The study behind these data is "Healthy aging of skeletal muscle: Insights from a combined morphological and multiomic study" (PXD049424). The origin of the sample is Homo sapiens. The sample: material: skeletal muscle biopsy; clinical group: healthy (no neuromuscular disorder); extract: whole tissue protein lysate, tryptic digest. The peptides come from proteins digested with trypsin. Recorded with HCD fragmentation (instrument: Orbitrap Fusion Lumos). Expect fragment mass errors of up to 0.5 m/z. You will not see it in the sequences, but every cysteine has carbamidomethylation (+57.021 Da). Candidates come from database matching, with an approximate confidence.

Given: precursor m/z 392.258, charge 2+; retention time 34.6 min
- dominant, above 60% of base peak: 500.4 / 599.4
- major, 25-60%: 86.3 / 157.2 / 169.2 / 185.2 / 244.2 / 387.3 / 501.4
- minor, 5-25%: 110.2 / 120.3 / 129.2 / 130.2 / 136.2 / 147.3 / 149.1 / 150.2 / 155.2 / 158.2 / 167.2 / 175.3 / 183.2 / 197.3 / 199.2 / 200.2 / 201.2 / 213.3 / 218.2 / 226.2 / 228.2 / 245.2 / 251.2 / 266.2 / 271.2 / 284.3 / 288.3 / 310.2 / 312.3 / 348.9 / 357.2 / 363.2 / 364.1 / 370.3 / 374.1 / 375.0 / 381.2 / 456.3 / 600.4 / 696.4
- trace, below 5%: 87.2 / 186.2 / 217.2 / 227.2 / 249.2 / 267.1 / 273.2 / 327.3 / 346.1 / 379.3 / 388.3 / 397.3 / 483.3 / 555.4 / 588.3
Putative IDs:
* SPVLVLR, 0.99
Monoisotopic mass: 782.5014 Da
Share of listed intensity explained: 54%
Bond coverage: 6 of 6
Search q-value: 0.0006
Protein: Titin (TTN, Q8WZ42)
Location: 5795-5801
Species: Homo sapiens
Precursor neutral mass: 782.501 Da
Peptide ends: one end was not made by the enzyme
Order taken from the database: none
Annotated peaks: 86.3 is Imm-L/I; 157.2 is a2; 167.2 is b2-H2O; 175.3 is y1; 185.2 is b2; 266.2 is b3-H2O; 271.2 is y2-NH3; 284.3 is b3; 288.3 is y2; 348.9 is y6^2; 370.3 is y3-NH3; 379.3 is b4-H2O; 387.3 is y3; 388.3 is y3 M+1; 397.3 is b4; 500.4 is y4; 501.4 is y4 M+1; 599.4 is y5; 600.4 is y5 M+1; 696.4 is y6